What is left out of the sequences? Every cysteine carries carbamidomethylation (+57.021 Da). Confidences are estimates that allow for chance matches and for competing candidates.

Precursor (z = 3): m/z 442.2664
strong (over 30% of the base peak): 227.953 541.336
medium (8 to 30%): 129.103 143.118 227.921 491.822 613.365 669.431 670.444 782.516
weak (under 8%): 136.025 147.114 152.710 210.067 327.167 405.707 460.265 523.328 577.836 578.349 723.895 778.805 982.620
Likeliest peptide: VAGDSLLKPPTVK
Certainty: 99%
Close rivals: -
Share of listed intensity explained: 47% | Backbone bonds with an ion: 7 of 12 | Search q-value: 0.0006 | Protein: Myosin-binding protein C, cardiac-type (Mybpc3, A0AAX6QX15) | Neutral mass: 1323.777 Da | Order not fixed by the main ion series: G3-D4, S5-L6, P9-V12
Peak annotations: 541.34 -> y5 | 669.43 -> y6 | 491.82 -> y9 2+ | 129.10 -> y1-H2O | 143.12 -> a2 | 613.37 -> y12 2+ | 782.52 -> y7 | 147.11 -> y1 | 523.33 -> y5-H2O | 982.62 -> y9 | 577.84 -> y11 2+

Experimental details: The study covers Mus musculus and Heterocephalus glaber. Conditions of this sample: extract: in-gel tryptic digest. The peptides come from proteins digested with trypsin. The mass spectrometer used was Orbitrap Exploris 480, with HCD as the fragmentation method.